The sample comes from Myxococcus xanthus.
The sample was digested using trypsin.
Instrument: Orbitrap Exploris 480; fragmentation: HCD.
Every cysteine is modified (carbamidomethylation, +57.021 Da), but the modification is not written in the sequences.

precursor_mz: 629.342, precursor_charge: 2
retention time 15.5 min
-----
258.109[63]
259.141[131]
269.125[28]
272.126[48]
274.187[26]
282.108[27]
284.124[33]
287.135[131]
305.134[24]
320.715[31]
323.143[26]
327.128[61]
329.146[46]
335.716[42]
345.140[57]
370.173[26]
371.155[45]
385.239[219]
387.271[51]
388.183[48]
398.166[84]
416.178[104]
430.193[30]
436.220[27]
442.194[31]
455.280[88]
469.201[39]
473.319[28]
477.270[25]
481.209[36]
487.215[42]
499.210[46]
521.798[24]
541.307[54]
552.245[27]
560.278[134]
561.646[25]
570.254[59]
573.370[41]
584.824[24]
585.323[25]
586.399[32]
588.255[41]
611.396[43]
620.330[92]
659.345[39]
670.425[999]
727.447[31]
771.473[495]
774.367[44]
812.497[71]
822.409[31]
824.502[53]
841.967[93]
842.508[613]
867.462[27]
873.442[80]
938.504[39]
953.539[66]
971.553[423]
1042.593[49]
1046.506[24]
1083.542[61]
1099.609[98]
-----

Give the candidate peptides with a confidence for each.
ASGAEATPSVIVR, confident

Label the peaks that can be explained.
mz,ion
670.425,y(6)
842.508,y(8)
771.473,y(7)
971.553,y(9)
287.135,b(4)
259.141,a(4)
416.178,b(5)
1099.609,y(11)
398.166,b(5)-H2O
953.539,y(9)-H2O
258.109,GAE internal
570.254,b(7)-H2O
345.140,SGAE internal
541.307,y(11)-H2O++
824.502,y(8)-H2O
387.271,y(3)
1042.593,y(10)
272.126,AEA internal
388.183,a(5)
329.146,GAEA internal
487.215,b(6)
335.716,y(6)++
573.370,y(5)
469.201,b(6)-H2O
269.125,b(4)-H2O
274.187,y(2)
585.323,y(12)-H2O++ isotope
477.270,y(9)-H2O++
584.824,y(12)-H2O++
521.798,y(10)++

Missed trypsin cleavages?
Zero.